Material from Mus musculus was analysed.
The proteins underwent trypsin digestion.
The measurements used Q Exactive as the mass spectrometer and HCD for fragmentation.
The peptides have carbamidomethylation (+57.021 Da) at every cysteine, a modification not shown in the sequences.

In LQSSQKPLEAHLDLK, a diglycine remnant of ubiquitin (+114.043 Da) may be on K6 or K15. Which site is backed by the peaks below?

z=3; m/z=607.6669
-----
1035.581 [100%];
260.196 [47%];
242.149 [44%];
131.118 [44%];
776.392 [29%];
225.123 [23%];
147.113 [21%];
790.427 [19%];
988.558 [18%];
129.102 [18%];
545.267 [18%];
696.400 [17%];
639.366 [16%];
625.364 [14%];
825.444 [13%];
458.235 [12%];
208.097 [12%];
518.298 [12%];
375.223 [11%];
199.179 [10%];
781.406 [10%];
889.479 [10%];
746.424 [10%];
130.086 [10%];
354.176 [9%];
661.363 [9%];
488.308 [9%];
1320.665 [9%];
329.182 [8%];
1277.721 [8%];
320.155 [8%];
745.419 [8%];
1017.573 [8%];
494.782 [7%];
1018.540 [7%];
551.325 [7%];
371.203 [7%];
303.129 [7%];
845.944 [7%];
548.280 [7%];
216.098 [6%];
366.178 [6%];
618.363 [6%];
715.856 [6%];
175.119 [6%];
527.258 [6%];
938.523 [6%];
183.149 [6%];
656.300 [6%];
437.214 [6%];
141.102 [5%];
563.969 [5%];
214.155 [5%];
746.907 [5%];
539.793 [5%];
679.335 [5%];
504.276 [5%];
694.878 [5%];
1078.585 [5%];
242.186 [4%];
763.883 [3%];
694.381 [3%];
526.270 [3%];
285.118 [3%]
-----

Result: site K6, LQSSQK(gg)PLEAHLDLK. It is K6, and not K15, that fits y1 at 147.113, y2 at 260.196 and y9 at 1035.581.

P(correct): 99%
Peak annotations:
* 147.113 = y1
* 260.196 = y2
* 375.223 = y3
* 488.308 = y4
* 625.364 = y5
* 696.400 = y6
* 825.444 = y7
* 938.523 = y8
* 1035.581 = y9
* 518.298 = y9(2+)
* 1277.721 = y10
* 639.366 = y10(2+)
* 746.907 = y12(2+)
* 790.427 = y13(2+)
* 242.149 = b2
* 329.182 = b3
* 781.406 = b13(2+)
* 129.102 = y1-H2O
* 130.086 = y1-NH3
* 242.186 = y2-H2O
* 1017.573 = y9-H2O
* 1018.540 = y9-NH3
* 694.381 = y11-H2O(2+)
* 694.878 = y11-NH3(2+)
* 845.944 = y14-NH3(2+)
* 225.123 = b2-NH3
* 214.155 = a2
* 216.098 = internal QS
* 285.118 = internal QSS-H2O
* 303.129 = internal QSS
* 366.178 = internal HLD
* 371.203 = internal QK(gg)
* 437.214 = internal AHLD
* 458.235 = internal SQK(gg)
* 545.267 = internal SSQK(gg)
* 548.280 = internal PLEAH
* 661.363 = internal PLEAHL